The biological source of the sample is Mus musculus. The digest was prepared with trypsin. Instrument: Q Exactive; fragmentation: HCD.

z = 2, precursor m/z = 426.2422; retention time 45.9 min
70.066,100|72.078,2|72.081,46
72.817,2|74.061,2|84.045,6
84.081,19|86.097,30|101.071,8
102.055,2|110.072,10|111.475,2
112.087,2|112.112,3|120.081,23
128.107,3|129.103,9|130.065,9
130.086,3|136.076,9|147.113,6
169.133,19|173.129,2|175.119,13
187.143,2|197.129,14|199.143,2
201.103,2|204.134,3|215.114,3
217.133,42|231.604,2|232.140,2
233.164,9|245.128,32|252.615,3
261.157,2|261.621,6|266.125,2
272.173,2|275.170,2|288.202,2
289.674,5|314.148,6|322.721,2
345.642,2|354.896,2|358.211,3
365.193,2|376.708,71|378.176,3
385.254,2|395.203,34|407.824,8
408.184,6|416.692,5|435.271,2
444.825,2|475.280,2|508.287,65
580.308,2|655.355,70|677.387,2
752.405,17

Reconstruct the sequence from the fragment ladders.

The precursor is at m/z 426.2422, its charge is 2+, and its neutral mass is 850.470 Da.

The y series goes from the C-terminus, and its starting value is water plus a proton (19.018):
y1 175.119: +156.101 = R
y2 232.140: +57.021 = G
y3 395.203: +163.063 = Y
y4 508.287: +113.084 = L/I
y5 655.355: +147.068 = F
y6 752.405: +97.050 = P
Step from the final y ion to the whole peptide (MH+): 99.07 = V

The peptide VPFIYGR is the match, with a theoretical mass of 850.470 Da. Telling L from I takes more than these masses.

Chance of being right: 0.99
Marked peaks: immonium P 70.07, immonium V 72.08, immonium L/I 86.10, immonium R-NH3 112.09, immonium F 120.08, immonium Y 136.08, a2 169.13, y1 175.12, b2 197.13, y2-NH3 215.11, internal PF-CO 217.13, y2 232.14, internal FI-CO 233.16, internal PF 245.13, internal FI 261.16, internal PFI 358.21, y6^2+ 376.71, y3-NH3 378.18, y3 395.20, y4 508.29, y5 655.36, y6 752.41